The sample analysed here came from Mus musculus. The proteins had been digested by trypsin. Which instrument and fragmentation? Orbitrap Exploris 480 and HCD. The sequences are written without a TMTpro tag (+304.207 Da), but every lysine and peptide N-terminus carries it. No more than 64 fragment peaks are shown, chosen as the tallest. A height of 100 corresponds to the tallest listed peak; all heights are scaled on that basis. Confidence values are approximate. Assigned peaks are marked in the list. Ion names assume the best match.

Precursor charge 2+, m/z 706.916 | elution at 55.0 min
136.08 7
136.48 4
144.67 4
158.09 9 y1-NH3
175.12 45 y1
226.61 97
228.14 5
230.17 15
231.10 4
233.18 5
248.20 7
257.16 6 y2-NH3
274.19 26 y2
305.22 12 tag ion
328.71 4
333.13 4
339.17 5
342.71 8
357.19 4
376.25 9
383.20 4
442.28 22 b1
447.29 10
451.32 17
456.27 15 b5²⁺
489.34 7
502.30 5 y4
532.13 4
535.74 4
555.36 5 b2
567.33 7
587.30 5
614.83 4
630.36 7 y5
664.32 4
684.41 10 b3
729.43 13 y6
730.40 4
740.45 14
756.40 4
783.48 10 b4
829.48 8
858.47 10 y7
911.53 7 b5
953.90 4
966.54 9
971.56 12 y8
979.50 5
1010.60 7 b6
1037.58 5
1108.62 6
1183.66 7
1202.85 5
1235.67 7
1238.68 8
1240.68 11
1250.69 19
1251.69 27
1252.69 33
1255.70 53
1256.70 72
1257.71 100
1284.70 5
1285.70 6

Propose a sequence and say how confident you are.
- HLEVQVEVR: firm, 99%

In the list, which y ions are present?
y1, y2, y4, y5, y6, y7 and y8.